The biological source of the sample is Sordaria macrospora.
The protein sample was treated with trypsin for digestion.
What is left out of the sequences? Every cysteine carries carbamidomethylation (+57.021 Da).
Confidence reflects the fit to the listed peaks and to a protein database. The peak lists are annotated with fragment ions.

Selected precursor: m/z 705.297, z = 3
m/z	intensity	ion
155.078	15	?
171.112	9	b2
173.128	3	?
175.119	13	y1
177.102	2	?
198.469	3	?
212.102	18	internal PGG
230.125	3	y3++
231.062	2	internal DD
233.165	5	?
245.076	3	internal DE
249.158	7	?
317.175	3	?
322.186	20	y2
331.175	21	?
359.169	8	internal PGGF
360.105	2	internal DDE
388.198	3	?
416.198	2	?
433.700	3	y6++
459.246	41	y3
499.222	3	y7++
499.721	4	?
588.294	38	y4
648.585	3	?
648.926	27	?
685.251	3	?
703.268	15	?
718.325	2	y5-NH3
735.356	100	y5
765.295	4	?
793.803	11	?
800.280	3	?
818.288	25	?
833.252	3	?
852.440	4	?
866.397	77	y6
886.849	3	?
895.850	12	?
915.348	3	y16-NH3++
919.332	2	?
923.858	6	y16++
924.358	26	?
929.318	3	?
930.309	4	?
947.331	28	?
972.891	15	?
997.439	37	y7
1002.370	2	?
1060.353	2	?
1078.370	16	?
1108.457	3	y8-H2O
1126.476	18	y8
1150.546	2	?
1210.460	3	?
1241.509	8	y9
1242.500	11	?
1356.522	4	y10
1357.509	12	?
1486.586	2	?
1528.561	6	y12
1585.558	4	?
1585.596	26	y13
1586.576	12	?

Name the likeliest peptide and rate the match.
  VAPGGFGGDDDEMMFEHFR [high, 99%]

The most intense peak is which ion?
The identity of the m/z 735.356 peak is y5: the last 5 residues (FEHFR), charge 1+.

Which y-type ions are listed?
y1, y2, y3, y4, y5, y6, y7, y8, y9, y10, y12, y13 and y16.